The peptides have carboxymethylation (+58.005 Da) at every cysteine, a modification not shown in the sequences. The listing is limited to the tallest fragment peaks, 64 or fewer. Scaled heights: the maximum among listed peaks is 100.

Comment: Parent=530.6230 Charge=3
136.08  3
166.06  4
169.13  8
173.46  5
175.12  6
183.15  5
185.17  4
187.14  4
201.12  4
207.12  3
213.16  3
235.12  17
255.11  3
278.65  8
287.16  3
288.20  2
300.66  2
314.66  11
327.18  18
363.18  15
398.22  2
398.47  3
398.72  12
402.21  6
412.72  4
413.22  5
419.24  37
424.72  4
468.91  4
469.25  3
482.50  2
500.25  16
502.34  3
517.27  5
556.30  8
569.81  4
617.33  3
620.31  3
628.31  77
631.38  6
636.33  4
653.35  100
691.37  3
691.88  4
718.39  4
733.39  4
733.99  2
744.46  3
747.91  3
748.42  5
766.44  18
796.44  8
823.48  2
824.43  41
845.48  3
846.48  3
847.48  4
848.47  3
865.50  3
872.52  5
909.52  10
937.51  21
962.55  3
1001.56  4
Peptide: DRLDQPVIPHPFR
Certainty: 0.99
Modified residues: none
Elemental formula: C72H112N22O19
Calculated monoisotopic mass: 1588.8474 Da
Precursor error: -0.2 ppm
Bonds covered: 8 of 12
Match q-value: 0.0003
Observed mass: 1588.847 Da
Marked peaks: 175.12 is y1, 419.24 is y3, 556.30 is y4, 278.65 is y4++, 653.35 is y5, 327.18 is y5++, 766.44 is y6, 865.50 is y7, 962.55 is y8, 500.25 is b4, 628.31 is b5, 314.66 is b5++, 363.18 is b6++, 824.43 is b7, 412.72 is b7++, 937.51 is b8, 402.21 is y3-NH3, 636.33 is y5-NH3, 255.11 is b2-NH3, 796.44 is a7, 909.52 is a8, 185.17 is internal VI-CO, 207.12 is internal PH-CO, 213.16 is internal VI, 235.12 is internal PH

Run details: The sample under study is from Mus musculus. Protease: trypsin. The instrument was Orbitrap Fusion.